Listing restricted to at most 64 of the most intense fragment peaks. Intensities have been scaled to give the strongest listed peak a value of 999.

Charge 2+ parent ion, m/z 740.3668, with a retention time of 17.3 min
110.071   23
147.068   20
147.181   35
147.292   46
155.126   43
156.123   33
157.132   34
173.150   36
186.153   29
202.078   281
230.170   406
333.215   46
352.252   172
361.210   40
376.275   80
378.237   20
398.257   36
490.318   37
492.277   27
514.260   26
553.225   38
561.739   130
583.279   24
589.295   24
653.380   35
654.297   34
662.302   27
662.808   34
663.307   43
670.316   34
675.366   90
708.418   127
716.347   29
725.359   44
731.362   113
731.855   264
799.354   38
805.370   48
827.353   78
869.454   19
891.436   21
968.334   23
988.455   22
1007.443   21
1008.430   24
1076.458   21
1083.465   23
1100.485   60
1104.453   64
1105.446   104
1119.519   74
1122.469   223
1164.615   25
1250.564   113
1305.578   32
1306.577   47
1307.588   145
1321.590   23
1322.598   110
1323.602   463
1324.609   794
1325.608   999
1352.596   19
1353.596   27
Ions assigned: [(230.170, "tag ion"), (333.215, "a1"), (361.210, "b1"), (376.275, "y1"), (490.318, "y2"), (589.295, "b3"), (653.380, "y3"), (731.362, "precursor-H2O 2+"), (731.855, "precursor-NH3 2+"), (799.354, "a5"), (827.353, "b5"), (891.436, "y5"), (988.455, "y6-NH3"), (1076.458, "a7"), (1104.453, "b7"), (1119.519, "y7")]
Best match: [+229.1629]-MNNSEYNK[+229.1629] and a sodium ion in place of a proton (+21.982 Da), position not fixed by the fragments (tentative, 40%)
Precursor neutral mass: 1478.719 Da

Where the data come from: The sample under study is from Chryseobacterium sp. P567. The protein sample was treated with trypsin for digestion. Spectra were recorded on Orbitrap Exploris 480 using HCD fragmentation.